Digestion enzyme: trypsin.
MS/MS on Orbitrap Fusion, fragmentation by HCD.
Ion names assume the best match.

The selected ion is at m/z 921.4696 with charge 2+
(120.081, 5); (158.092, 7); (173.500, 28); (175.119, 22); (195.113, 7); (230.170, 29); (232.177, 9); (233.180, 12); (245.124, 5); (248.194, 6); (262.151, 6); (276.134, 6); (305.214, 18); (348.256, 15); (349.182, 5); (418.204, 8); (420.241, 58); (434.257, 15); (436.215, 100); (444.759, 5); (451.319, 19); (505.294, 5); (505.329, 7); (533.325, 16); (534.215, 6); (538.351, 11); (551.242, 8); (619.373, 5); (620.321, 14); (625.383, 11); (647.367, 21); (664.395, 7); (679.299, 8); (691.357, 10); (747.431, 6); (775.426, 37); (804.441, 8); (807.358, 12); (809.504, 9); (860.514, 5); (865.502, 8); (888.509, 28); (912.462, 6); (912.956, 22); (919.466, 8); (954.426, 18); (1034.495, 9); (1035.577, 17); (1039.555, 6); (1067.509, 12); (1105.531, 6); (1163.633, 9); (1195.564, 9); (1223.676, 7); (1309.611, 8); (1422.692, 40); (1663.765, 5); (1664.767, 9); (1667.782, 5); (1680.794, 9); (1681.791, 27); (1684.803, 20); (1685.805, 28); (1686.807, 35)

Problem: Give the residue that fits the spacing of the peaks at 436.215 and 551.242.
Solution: The residue mass of aspartate (D) is 115.027, which matches the gap of 115.027.

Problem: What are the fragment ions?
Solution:
y1 +R	175.119
y2 +S	262.151
y3 +S	349.182
y4 +S	436.215
y5 +D	551.242
y6 +Q	679.299
y7 +Q	807.358
y8 +F	954.426
y9 +L	1067.509
y10 +Q	1195.564
y11 +N	1309.611
y12 +L	1422.692
b1 +(tmtpro)-D	420.241
b2 +L	533.325
b3 +N	647.367
b4 +Q	775.426
b5 +L	888.509
b6 +F	1035.577
b7 +Q	1163.633
y1-NH3	158.092
y2-NH3	245.124
y4-H2O	418.204
y5-NH3	534.215
a2	505.329
a3	619.373
a4	747.431
a5	860.514
prec-H2O^2	912.462
prec-NH3^2	912.956
int. FQ	276.134
imm F	120.081
whole tag	305.214

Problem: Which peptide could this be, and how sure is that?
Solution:
1) (tmtpro)-DLNQLFQQDSSSR, high

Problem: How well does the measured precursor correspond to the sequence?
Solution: A theoretical m/z of 921.4693 puts the error at +0.4 ppm.

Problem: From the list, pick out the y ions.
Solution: y1, y2, y3, y4, y5, y6, y7, y8, y9, y10, y11 and y12.